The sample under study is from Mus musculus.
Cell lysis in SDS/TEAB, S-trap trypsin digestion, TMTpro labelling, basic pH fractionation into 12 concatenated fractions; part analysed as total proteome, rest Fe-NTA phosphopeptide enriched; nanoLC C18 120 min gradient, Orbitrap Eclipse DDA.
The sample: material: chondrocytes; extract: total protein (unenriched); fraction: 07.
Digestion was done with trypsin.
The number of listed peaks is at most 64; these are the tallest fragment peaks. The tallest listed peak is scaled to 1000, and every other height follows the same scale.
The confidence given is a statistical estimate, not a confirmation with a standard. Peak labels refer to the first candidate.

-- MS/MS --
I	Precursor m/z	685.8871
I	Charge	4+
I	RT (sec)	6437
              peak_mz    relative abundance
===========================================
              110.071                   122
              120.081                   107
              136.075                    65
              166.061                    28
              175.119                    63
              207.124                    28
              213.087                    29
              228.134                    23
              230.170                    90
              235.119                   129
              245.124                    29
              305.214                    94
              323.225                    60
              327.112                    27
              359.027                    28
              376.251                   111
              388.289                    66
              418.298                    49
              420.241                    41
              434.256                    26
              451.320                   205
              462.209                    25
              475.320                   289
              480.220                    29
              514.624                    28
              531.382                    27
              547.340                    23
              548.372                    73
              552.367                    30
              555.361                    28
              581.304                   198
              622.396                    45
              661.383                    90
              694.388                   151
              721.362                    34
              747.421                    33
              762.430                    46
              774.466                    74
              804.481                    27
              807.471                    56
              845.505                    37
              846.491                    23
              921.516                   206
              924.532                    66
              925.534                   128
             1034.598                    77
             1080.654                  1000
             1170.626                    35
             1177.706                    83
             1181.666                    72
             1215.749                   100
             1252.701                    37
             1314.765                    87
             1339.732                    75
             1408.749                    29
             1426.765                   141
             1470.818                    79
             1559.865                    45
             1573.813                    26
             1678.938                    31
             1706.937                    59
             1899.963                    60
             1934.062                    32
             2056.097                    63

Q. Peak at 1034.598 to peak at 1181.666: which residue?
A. The peaks are 147.068 apart, matching phenylalanine (F) with residue mass 147.068.

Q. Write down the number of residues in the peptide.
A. The peptide has 19 residues.

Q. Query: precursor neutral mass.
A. Applying (m/z − 1.00728) × 4 yields 2739.519 Da.

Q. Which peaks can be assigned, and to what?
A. y1 = 175.119 | y5 = 581.304 | y6 = 694.388 | y7 = 807.471 | y8 = 921.516 | y9 = 1034.598 | y10 = 1181.666 | y11 = 1252.701 | y12 = 1339.732 | y13 = 1426.765 | b1 = 420.241 | b4 = 1080.654 | b5 = 1177.706 | b6 = 1314.765 | b9 = 1559.865 | b10 = 1706.937 | b12 = 1934.062 | y2-NH3 = 245.124 | y13-H2O = 1408.749 | b8-H2O = 1470.818 | a10 = 1678.938 | int(PH-CO) = 207.124 | int(DP) = 213.087 | int(LN) = 228.134 | int(PH) = 235.119 | int(PHSSA) = 480.220 | immonium H = 110.071 | immonium F = 120.081 | immonium Y = 136.075 | whole tag = 305.214

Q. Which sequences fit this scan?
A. [+304.2071]-DLK[+304.2071]DPHSSAFLNLIGYVSR, probability 99%